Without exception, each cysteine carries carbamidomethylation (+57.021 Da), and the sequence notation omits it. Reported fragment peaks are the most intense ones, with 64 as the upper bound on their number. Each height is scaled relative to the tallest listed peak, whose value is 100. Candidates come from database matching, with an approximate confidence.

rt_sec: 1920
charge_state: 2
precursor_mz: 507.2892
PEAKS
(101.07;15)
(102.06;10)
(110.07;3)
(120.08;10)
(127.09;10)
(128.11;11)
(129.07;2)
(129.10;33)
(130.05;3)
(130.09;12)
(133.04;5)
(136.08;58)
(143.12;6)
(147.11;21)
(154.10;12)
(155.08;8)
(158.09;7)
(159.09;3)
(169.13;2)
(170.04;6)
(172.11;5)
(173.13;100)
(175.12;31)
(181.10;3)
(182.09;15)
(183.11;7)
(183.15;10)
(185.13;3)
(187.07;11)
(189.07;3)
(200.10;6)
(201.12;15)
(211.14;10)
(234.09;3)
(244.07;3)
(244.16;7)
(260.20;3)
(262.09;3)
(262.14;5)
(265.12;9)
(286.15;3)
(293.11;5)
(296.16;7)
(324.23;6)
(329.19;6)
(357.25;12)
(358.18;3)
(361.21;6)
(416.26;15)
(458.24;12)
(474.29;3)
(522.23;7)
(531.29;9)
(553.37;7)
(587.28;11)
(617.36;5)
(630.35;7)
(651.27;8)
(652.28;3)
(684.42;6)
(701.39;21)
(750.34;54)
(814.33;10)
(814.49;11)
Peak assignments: 175.12 y(1), 416.26 y(3), 531.29 y(4), 630.35 y(5), 701.39 y(6), 814.49 y(7), 200.10 b(2), 158.09 y(1)-NH3, 286.15 y(2)-NH3, 182.09 b(2)-H2O, 296.16 b(3)-NH3, 101.07 a(1), 172.11 a(2)
Rank 1: QAIAVDLQR (99%)
Modified residues: none
Elemental formula: C43H76N14O14
Explained intensity: 21%
Bonds covered: 6 of 8
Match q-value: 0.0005
Taxon: Phaeodactylum tricornutum

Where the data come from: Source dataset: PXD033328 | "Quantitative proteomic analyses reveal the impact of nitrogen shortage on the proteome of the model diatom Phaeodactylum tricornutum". The sample analysed here came from Phaeodactylum tricornutum. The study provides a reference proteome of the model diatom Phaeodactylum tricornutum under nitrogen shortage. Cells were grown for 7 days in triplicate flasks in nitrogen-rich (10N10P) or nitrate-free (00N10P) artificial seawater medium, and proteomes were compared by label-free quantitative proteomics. Recorded for this sample: strain: Pt1 CCMP2561; material: cells; time: 7 days. Peptides were generated by digestion with trypsin. Acquisition: HCD on Q Exactive HF.